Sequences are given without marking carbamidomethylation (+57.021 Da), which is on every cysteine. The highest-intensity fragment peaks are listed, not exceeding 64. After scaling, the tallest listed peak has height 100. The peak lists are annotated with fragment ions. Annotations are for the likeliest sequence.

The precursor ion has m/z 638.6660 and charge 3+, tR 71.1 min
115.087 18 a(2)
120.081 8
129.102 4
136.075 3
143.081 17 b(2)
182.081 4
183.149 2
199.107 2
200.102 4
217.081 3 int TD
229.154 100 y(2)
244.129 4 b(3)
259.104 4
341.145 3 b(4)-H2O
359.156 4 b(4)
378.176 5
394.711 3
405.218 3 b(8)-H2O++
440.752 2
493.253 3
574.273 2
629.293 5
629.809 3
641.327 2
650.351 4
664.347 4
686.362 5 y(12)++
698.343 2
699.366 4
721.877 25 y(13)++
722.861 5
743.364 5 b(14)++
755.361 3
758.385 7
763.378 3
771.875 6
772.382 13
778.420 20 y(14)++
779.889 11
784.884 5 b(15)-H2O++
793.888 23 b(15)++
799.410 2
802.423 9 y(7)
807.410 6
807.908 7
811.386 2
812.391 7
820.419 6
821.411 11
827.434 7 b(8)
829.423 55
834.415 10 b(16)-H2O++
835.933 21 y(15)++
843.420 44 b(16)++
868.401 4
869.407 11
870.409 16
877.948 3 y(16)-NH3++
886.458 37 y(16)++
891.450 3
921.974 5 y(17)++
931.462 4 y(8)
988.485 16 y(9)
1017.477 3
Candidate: AATDIARQVGEGCRTVPL (prob. 99%)
Molecular formula: C79H136N26O27S
Theoretical neutral mass: 1912.9789 Da
Mass error: -1.4 ppm
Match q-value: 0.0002
Protein: Septin-6 (SEPTIN6, Q14141)
Measured neutral mass: 1912.976 Da
Another precursor seems to contribute: SGGGFGGGGFGGGRF/2 at m/z 637.29, with b(4) 259.104 | y(5) 493.253 | y(9) 811.386 | y(10) 868.401

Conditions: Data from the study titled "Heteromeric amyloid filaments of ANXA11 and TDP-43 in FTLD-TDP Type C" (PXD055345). The sample originates from Homo sapiens. Recorded for this sample: material: prefrontal cortex, sarkosyl-insoluble filament extract; clinical group: FTLD-TDP type C; extract: sarkosyl-insoluble, chymotrypsin digest; fraction: 1. Digestion of the proteins employed chymotrypsin. Instrument used: Q Exactive Plus. Fragmentation used: HCD.